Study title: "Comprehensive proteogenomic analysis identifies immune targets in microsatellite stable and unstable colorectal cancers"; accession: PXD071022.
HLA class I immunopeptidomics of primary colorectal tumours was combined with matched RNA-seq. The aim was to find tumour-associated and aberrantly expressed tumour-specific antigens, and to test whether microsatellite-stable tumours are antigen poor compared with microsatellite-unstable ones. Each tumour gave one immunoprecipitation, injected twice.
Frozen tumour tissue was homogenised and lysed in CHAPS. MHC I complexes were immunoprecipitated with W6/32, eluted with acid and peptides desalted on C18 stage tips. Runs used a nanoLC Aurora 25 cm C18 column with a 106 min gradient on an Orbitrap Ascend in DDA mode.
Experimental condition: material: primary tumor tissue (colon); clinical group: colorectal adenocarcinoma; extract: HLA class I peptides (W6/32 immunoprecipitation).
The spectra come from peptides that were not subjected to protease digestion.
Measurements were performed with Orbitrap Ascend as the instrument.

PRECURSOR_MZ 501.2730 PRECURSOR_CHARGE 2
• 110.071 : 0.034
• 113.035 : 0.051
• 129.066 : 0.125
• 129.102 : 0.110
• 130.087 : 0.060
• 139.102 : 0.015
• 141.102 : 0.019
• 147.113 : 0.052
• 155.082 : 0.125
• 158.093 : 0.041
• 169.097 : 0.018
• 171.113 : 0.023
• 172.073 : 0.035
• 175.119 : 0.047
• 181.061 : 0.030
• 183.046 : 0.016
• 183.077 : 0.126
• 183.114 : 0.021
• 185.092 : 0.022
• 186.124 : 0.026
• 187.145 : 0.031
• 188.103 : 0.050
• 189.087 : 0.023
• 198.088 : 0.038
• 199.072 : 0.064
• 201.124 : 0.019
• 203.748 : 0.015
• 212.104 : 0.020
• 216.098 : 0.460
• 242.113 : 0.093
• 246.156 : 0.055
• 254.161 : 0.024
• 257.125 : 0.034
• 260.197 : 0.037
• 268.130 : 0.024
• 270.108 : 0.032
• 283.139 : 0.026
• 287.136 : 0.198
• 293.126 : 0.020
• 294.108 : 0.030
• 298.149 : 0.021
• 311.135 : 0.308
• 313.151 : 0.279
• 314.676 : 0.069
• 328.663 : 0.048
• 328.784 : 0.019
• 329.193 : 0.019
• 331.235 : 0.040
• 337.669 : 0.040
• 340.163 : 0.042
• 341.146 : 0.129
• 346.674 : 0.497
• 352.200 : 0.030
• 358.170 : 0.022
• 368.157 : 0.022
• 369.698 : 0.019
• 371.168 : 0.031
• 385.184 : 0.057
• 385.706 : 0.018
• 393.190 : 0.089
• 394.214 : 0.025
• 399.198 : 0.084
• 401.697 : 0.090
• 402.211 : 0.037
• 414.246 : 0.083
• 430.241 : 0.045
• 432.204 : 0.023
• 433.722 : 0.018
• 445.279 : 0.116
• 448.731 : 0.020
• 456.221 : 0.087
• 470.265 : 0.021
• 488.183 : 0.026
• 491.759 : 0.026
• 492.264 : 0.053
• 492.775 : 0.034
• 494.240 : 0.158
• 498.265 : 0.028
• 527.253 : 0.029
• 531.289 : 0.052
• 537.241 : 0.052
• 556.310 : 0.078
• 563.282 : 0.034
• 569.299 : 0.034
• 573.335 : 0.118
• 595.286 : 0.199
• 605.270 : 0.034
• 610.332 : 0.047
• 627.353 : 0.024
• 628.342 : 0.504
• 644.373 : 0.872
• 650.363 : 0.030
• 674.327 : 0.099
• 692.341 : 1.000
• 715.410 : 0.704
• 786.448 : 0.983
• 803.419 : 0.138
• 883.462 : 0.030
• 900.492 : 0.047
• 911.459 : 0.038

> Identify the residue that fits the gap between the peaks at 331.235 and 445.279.
The residue matching the gap of 114.044 is asparagine (N), residue mass 114.043.

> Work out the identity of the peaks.
147.113 y1, 260.197 y2, 331.235 y3, 445.279 y4, 573.335 y5, 644.373 y6, 715.410 y7, 786.448 y8, 900.492 y9, 216.098 b2, 287.136 b3, 358.170 b4, 129.102 y1-H2O, 130.087 y1-NH3, 556.310 y5-NH3, 627.353 y6-NH3, 883.462 y9-NH3, 198.088 b2-H2O, 199.072 b2-NH3, 270.108 b3-NH3, 340.163 b4-H2O, 341.146 b4-NH3, 188.103 a2, 492.264 prec-H2O^2, 257.125 internal NAA, 385.184 internal AAQN

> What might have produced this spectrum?
- TNAAAQNAIK (confidence 0.99)

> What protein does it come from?
Talin-1 (TLN1, Q9Y490), residues 901 to 910 (not unique: other genes encoding it, 1).